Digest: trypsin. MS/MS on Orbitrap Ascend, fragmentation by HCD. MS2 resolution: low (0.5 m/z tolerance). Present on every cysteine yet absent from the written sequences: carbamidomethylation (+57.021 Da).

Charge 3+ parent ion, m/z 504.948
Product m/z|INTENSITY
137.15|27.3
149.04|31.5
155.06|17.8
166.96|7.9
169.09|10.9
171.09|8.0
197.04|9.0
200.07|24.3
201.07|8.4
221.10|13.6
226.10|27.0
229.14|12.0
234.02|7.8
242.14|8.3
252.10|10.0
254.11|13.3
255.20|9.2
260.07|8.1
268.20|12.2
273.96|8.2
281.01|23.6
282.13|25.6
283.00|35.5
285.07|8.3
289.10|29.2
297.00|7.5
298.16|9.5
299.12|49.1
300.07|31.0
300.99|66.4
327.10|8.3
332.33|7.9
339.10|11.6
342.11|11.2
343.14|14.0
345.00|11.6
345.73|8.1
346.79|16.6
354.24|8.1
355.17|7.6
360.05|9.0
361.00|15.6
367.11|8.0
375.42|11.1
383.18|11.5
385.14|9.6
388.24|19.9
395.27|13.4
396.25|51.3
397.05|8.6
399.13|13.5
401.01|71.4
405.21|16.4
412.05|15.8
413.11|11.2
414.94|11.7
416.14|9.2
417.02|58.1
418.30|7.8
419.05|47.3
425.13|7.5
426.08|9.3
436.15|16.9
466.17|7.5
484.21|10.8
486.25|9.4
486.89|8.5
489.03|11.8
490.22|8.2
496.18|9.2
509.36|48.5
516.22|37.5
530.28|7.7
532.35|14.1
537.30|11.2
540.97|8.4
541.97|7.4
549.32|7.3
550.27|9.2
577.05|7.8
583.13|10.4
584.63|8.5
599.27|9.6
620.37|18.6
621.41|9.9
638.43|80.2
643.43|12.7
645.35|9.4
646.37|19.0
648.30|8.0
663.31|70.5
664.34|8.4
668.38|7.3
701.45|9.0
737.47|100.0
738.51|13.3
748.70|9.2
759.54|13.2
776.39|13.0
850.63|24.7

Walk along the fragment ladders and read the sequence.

The precursor, m/z 504.948 with charge state 3+, has neutral mass 1511.822 Da.

The y ladder begins at 19.018 (water plus a proton) and is read from the C-terminus:
y? 155.06: +136.04 = a stretch of undetermined residues
y? 226.10: +71.04 = A
y? 396.25: +170.15 = a gap that could be A + V, or G + L/I
y? 509.36: +113.11 = L/I
y? 638.43: +129.07 = E
y? 737.47: +99.04 = V
y? 850.63: +113.16 = L/I
From the last y ion up to MH+: 662.20 = a stretch of undetermined residues

Series: b; read from: N-terminus; start: a proton (1.007):
b? 388.24: +387.23 = a stretch of undetermined residues
b? 516.22: +127.98 = K/Q
b? 663.31: +147.09 = F
b? 776.39: +113.08 = L/I

Combined: <387.23>(K/Q)FLVEL<170.15>A<136.04>. These steps give only the mass of each gap. I and L are not distinguished.

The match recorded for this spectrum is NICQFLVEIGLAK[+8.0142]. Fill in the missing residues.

The gap of 387.23 is NIC[+57.0215], calculated 387.158.
The gap of 170.15 is GL, calculated 170.106.
The gap of 136.04 is K[+8.0142], calculated 136.109.
Peptide mass: 1511.826 Da (calculated).

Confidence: 99%
Annotation: y1-H2O = 137.15, y1 = 155.06, y2 = 226.10, b3 = 388.24, y4 = 396.25, y4 isotope = 397.05, y8^2+ = 426.08, y5 = 509.36, b4 = 516.22, y6 = 638.43, y11^2+ = 643.43, b5 = 663.31, b5 isotope = 664.34, y7 = 737.47, y7 isotope = 738.51, b6 = 776.39, y8 = 850.63